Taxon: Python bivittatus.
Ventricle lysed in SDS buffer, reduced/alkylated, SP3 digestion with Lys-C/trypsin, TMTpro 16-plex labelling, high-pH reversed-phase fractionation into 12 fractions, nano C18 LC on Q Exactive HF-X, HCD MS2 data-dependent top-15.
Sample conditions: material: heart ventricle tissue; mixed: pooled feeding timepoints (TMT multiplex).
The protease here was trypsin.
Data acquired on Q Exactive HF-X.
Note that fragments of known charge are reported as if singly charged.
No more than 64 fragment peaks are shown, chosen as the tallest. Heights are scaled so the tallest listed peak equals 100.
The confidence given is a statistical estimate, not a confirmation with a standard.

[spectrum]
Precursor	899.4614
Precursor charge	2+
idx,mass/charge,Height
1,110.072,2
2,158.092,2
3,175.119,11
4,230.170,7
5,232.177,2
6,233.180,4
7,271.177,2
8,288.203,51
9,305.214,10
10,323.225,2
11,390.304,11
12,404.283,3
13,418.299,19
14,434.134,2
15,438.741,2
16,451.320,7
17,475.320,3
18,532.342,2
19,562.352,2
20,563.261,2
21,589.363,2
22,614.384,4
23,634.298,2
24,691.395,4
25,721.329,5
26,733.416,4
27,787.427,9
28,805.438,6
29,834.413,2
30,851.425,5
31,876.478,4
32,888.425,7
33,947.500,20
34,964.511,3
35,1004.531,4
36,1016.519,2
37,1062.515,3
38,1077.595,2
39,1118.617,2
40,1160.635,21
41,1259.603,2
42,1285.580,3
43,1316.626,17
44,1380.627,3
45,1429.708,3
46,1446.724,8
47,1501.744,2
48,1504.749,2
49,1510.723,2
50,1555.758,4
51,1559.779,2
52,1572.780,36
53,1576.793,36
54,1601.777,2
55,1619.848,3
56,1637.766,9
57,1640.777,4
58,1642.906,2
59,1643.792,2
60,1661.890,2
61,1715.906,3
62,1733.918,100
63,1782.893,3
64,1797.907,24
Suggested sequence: [TMTpro]-IGGGM[Oxidation]DLISAC[Carbamidomethyl]DIR - 99%
Modifications: a TMTpro tag on the N-terminus, oxidation on M5 and carbamidomethylation on C11
Precursor error: -0.2 ppm
Explained intensity: 42%
From protein: Delta(3,5)-Delta(2,4)-dienoyl-CoA isomerase, mitochondrial (ECH1, A0A9F5J3F1)
Position in protein: 138-151
Species: Python bivittatus
Specificity: one end was not made by the enzyme
Fragment matches: 175.119 [y1]; 288.203 [y2]; 563.261 [y4]; 634.298 [y5]; 721.329 [y6]; 834.413 [y7]; 947.500 [y8]; 1380.627 [y13]; 418.299 [b1]; 475.320 [b2]; 532.342 [b3]; 589.363 [b4]; 851.425 [b6]; 964.511 [b7]; 1077.595 [b8]; 1510.723 [b12]; 158.092 [y1-NH3]; 271.177 [y2-NH3]; 1259.603 [y12-CH4SO]; 1316.626 [y13-CH4SO]; 787.427 [b6-CH4SO]; 1446.724 [b12-CH4SO]; 390.304 [a1]; 1797.907 [prec]; 434.134 [internal-SAC[Carbamidomethyl]D]; 305.214 [tag ion]